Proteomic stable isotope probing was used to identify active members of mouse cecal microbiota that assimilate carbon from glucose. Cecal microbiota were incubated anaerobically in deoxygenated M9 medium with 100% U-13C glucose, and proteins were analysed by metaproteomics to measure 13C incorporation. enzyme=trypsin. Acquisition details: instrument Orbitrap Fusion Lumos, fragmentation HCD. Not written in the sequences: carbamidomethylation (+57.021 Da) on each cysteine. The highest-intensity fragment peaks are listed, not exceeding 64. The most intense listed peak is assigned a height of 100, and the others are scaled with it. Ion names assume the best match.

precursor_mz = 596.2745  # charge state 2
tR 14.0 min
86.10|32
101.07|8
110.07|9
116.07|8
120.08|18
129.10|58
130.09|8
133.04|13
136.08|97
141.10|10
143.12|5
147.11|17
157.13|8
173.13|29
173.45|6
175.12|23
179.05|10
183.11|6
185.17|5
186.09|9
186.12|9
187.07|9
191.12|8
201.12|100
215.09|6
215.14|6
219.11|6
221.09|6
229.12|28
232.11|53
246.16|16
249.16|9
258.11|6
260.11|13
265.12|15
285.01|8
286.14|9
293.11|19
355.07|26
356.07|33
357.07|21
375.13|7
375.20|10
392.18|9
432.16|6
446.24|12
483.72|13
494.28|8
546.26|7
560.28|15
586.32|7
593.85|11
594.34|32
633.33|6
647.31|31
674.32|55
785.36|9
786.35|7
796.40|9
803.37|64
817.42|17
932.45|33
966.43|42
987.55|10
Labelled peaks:
ion	m/z
imm L/I	86.10
a(1)	133.04
y(1)	175.12
a(2)	232.11
b(2)	260.11
y(5)-NH3++	265.12
internal-DGI	286.14
b(3)	375.13
b(4)	432.16
y(5)	546.26
y(6)	647.31
y(8)	817.42
y(9)	932.45
Top hit: CVDGITANADR (firm, 99%)
Mods: only the fixed ones | Error: -0.5 ppm | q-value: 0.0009 | Neutral mass: 1190.534 Da | Order not fixed by the main ion series: C1-V2, A7-D10